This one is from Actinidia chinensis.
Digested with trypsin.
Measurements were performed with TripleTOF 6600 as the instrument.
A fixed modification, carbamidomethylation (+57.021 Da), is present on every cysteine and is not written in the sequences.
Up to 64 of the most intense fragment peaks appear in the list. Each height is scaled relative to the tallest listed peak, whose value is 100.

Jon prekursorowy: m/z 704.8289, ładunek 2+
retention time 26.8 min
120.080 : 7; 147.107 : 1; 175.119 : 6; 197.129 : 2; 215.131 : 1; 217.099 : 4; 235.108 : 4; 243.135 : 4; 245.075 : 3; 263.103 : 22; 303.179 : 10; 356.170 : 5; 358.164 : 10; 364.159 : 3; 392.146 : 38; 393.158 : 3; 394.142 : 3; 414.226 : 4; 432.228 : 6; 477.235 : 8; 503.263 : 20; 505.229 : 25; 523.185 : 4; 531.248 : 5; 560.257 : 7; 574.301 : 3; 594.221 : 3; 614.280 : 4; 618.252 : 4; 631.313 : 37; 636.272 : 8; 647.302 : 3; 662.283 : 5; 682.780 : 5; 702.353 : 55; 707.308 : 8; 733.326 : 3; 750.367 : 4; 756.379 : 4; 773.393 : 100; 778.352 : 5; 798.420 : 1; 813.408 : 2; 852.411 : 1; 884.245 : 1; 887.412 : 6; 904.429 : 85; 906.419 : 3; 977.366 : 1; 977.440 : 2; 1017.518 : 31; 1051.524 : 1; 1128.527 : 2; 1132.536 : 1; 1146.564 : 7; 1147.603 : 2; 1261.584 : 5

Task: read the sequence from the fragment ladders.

For precursor m/z 704.8289 and charge 2+: neutral mass 1407.643 Da.

y-ion ladder, read starting at the C-terminus, from H2O plus a proton (19.018):
y1 175.119: +156.101 = R
y2 303.179: +128.060 = Q
y3 432.228: +129.049 = E
y4 503.263: +71.035 = A
y5 631.313: +128.050 = Q
y6 702.353: +71.040 = A
y7 773.393: +71.040 = A
y8 904.429: +131.036 = M
y9 1017.518: +113.089 = L/I
y10 1146.564: +129.046 = E
y11 1261.584: +115.020 = D
Delta (MH+ - last y): 147.07 = F

b ladder, read from the N-terminal end, beginning with a proton (1.007):
b2 263.103: +262.096 = a gap consistent with D + F, or M + M
b3 392.146: +129.043 = E
b4 505.229: +113.083 = L/I
b5 636.272: +131.043 = M
b6 707.308: +71.036 = A
b7 778.352: +71.044 = A
b9 977.440: +199.088 = a gap consistent with A + Q
From the last b ion to the whole peptide (MH+ - H2O): 413.20 = a gap of unknown composition

This spectrum was matched to FDELMAAQAEQR, which has a computed mass of 1407.645 Da. Caveat: nothing in these steps tells L from I.

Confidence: 99%
Fragment assignments:
- 120.080: imm F
- 175.119: y1
- 235.108: a2
- 243.135: int. EL
- 263.103: b2
- 303.179: y2
- 358.164: int. DEL
- 392.146: b3
- 432.228: y3
- 477.235: a4
- 503.263: y4
- 505.229: b4
- 618.252: b5-H2O
- 631.313: y5
- 636.272: b5
- 702.353: y6
- 707.308: b6
- 773.393: y7
- 778.352: b7
- 887.412: y8-NH3
- 904.429: y8
- 977.440: b9
- 1017.518: y9
- 1146.564: y10
- 1261.584: y11